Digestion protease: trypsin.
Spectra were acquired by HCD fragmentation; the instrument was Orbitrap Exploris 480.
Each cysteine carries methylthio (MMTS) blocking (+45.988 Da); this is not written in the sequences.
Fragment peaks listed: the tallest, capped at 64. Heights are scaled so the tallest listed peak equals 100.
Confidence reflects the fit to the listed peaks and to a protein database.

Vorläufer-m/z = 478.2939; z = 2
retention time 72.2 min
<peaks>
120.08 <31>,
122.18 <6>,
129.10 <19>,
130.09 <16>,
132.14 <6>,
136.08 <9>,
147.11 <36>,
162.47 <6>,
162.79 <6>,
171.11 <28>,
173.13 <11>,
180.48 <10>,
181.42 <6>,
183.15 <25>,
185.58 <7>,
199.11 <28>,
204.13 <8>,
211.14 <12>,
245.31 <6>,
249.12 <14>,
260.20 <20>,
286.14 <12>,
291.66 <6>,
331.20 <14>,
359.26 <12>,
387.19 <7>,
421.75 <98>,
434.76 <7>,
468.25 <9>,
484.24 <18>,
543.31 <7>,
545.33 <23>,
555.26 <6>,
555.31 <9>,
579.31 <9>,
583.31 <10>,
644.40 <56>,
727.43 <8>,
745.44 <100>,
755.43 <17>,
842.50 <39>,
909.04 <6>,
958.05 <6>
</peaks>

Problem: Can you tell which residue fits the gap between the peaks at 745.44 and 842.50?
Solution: That is a gap of 97.06, so it matches proline (P) (residue mass 97.05).

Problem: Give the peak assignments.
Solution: 147.11 y1; 260.20 y2; 359.26 y3; 545.33 y5; 644.40 y6; 745.44 y7; 842.50 y8; 421.75 y8 2+; 211.14 b2; 129.10 y1-H2O; 130.09 y1-NH3; 727.43 y7-H2O; 579.31 b6-H2O; 183.15 a2; 171.11 PT-CO internal; 199.11 PT internal; 286.14 VGE internal; 387.19 TVGE internal; 484.24 PTVGE internal; 583.31 PTVGEV internal

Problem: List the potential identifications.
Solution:
#1 LPTVGEVLK, 99%

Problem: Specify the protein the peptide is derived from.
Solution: ABC transporter domain-containing protein (AXG93_4888s1000, A0A176VIV4), residues 101 to 109.